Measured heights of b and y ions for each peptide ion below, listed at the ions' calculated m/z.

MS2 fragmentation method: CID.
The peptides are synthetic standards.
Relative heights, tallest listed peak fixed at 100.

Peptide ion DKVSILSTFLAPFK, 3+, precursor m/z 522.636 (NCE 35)
147.113,0.3 [y1]
172.102,0.1 [b3++]
196.121,0.1 [y3++]
231.639,0.3 [y4++]
244.129,3.4 [b2]
272.160,0.4 [b5++]
288.181,4.5 [y5++]
294.181,1.7 [y2]
328.703,9.6 [b6++]
343.198,1.4 [b3]
361.715,15.4 [y6++]
372.219,5.1 [b7++]
391.234,45.1 [y3]
412.239,16.1 [y7++]
422.742,8.5 [b8++]
455.755,29.0 [y8++]
462.271,83.4 [y4]
496.277,75.2 [b9++]
543.314,21.1 [b5]
552.819,38.2 [b10++]
568.839,0.8 [y10++]
575.355,100.0 [y5]
588.337,18.9 [b11++]
612.355,2.7 [y11++]
636.864,2.6 [b12++]
656.398,18.6 [b6]
661.890,2.9 [y12++]
710.398,9.1 [b13++]
722.424,34.4 [y6]
743.430,8.0 [b7]
823.471,6.5 [y7]
844.477,7.3 [b8]
910.503,7.2 [y8]
991.546,7.5 [b9]
1023.587,0.1 [y9]
1104.630,0.1 [b10]
1175.667,0.1 [b11]

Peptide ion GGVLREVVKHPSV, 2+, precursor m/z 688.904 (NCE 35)
205.118,1.8 [y2]
214.119,0.6 [b3]
302.171,44.0 [y3]
327.203,1.5 [b4]
383.235,0.4 [y7++]
439.230,16.0 [y4]
483.304,3.0 [b5]
525.806,1.9 [y9++]
538.322,20.5 [b10++]
567.325,24.1 [y5]
582.348,2.7 [y10++]
586.849,21.2 [b11++]
612.346,6.2 [b6]
630.365,24.4 [b12++]
660.393,1.8 [y12++]
666.393,16.7 [y6]
711.415,5.8 [b7]
765.462,2.2 [y7]
810.483,21.8 [b8]
894.504,1.3 [y8]
938.578,100.0 [b9]
1050.605,0.6 [y9]
1075.637,95.4 [b10]
1163.690,0.6 [y10]
1259.722,0.6 [b12]

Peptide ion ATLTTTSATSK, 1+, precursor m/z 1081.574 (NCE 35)
335.193,16.2 [y3]
387.224,7.2 [b4]
406.230,41.4 [y4]
488.271,6.5 [b5]
493.262,100.0 [y5]
589.319,10.8 [b6]
594.309,87.5 [y6]
676.351,23.0 [b7]
695.357,91.2 [y7]
747.388,13.9 [b8]
796.405,92.1 [y8]
848.436,22.1 [b9]
909.489,59.5 [y9]
935.468,15.2 [b10]
1010.536,11.0 [y10]

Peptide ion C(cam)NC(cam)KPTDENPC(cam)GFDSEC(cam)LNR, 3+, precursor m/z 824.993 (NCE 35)
275.081,1.4 [b2]
282.107,0.8 [b4++]
289.162,2.7 [y2]
330.633,0.4 [b5++]
381.157,0.4 [b6++]
402.246,2.1 [y3]
435.112,4.8 [b3]
447.193,1.1 [y7++]
503.192,2.0 [b8++]
549.238,1.9 [y9++]
560.213,10.3 [b9++]
562.277,12.5 [y4]
563.206,7.1 [b4]
608.740,6.6 [b10++]
629.253,1.9 [y10++]
660.259,4.5 [b5]
677.779,100.0 [y11++]
688.755,10.4 [b11++]
691.319,8.0 [y5]
717.266,5.3 [b12++]
734.801,13.0 [y12++]
761.307,10.3 [b6]
778.351,18.0 [y6]
790.800,12.0 [b13++]
799.322,3.9 [y13++]
848.313,11.1 [b14++]
856.836,1.3 [y14++]
876.334,5.9 [b7]
891.829,2.9 [b15++]
893.378,21.2 [y7]
907.359,1.6 [y15++]
955.886,18.8 [y16++]
956.351,18.8 [b16++]
1005.376,7.4 [b8]
1019.933,3.3 [y17++]
1036.366,3.5 [b17++]
1040.447,9.3 [y8]
1092.908,3.8 [b18++]
1097.468,20.4 [y9]
1099.949,3.1 [y18++]
1119.419,36.8 [b9]
1149.930,6.8 [b19++]
1156.970,0.8 [y19++]
1216.472,1.0 [b10]
1257.499,4.2 [y10]
1354.551,10.3 [y11]
1376.503,0.9 [b11]
1433.524,0.3 [b12]
1468.594,1.4 [y12]
1580.593,0.2 [b13]

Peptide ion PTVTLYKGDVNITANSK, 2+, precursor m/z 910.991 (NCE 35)
298.176,1.3 [b3]
348.188,4.8 [y3]
399.224,4.2 [b4]
419.225,6.3 [y4]
423.738,0.2 [y8++]
430.747,0.3 [b8++]
481.251,0.5 [y9++]
488.261,0.1 [b9++]
509.762,0.2 [y10++]
512.308,8.4 [b5]
520.273,16.2 [y5]
573.809,2.8 [y11++]
594.817,0.8 [b11++]
633.357,4.1 [y6]
651.359,0.8 [b12++]
655.341,4.2 [y12++]
675.371,18.0 [b6]
701.882,2.2 [b13++]
711.883,2.1 [y13++]
737.401,1.8 [b14++]
747.400,12.7 [y7]
762.407,17.2 [y14++]
794.422,3.0 [b15++]
803.466,16.0 [b7]
811.941,12.4 [y15++]
837.938,8.5 [b16++]
846.468,35.0 [y8]
860.488,7.6 [b8]
862.465,6.0 [y16++]
961.495,10.9 [y9]
975.515,18.7 [b9]
1018.516,100.0 [y10]
1074.583,11.7 [b10]
1146.611,48.6 [y11]
1188.626,6.9 [b11]
1301.710,21.0 [b12]
1309.675,50.1 [y12]
1402.758,6.9 [b13]
1422.759,12.9 [y13]
1473.795,9.8 [b14]
1523.806,8.0 [y14]
1587.838,6.6 [b15]
1622.875,0.8 [y15]
1674.870,1.2 [b16]

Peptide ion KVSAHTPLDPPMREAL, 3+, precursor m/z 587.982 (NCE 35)
203.139,0.3 [y2]
228.171,1.8 [b2]
262.153,0.7 [b5++]
310.165,0.6 [y5++]
312.677,1.5 [b6++]
315.203,0.5 [b3]
332.182,0.6 [y3]
358.692,5.5 [y6++]
361.203,1.9 [b7++]
386.240,1.5 [b4]
407.218,85.4 [y7++]
417.745,9.4 [b8++]
464.731,6.0 [y8++]
475.259,96.7 [b9++]
488.283,3.3 [y4]
521.273,1.5 [y9++]
523.299,15.9 [b5]
569.800,30.8 [y10++]
572.311,2.6 [b11++]
619.323,2.3 [y5]
620.324,5.8 [y11++]
624.346,9.4 [b6]
716.376,22.1 [y6]
721.399,0.6 [b7]
724.372,0.6 [y13++]
767.888,4.4 [y14++]
780.404,1.9 [b14++]
813.429,100.0 [y7]
817.422,22.9 [y15++]
834.483,3.6 [b8]
928.456,9.4 [y8]
949.510,27.1 [b9]
1041.540,0.7 [y9]
1046.563,2.2 [b10]
1138.593,2.4 [y10]
1239.640,0.5 [y11]
1376.699,0.1 [y12]

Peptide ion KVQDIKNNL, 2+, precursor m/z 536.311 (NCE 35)
228.171,7.5 [b2]
236.132,0.1 [b4++]
246.145,4.3 [y2]
301.187,0.1 [y5++]
356.229,10.5 [b3]
360.188,6.6 [y3]
413.743,8.6 [b7++]
422.730,3.4 [y7++]
471.256,100.0 [b4]
472.264,12.9 [y8++]
488.283,26.6 [y4]
584.340,41.8 [b5]
601.367,44.0 [y5]
712.435,21.8 [b6]
716.394,17.9 [y6]
826.478,10.5 [b7]
844.452,21.2 [y7]
940.521,0.6 [b8]
943.521,24.4 [y8]

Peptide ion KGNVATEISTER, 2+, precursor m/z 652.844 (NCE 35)
186.124,1.3 [b2]
286.164,0.4 [b6++]
300.167,3.0 [b3]
304.162,1.6 [y2]
399.235,9.8 [b4]
405.209,3.6 [y3]
407.227,0.7 [b8++]
418.211,0.7 [y7++]
450.743,0.2 [b9++]
470.272,10.8 [b5]
492.241,22.7 [y4]
501.267,0.1 [b10++]
565.788,0.7 [b11++]
571.320,5.3 [b6]
588.796,1.5 [y11++]
605.325,31.0 [y5]
700.362,8.7 [b7]
734.368,21.9 [y6]
813.446,10.2 [b8]
835.416,65.2 [y7]
900.479,3.6 [b9]
906.453,100.0 [y8]
1001.526,1.9 [b10]
1005.521,15.9 [y9]
1119.564,11.7 [y10]
1130.569,10.5 [b11]
1176.585,54.0 [y11]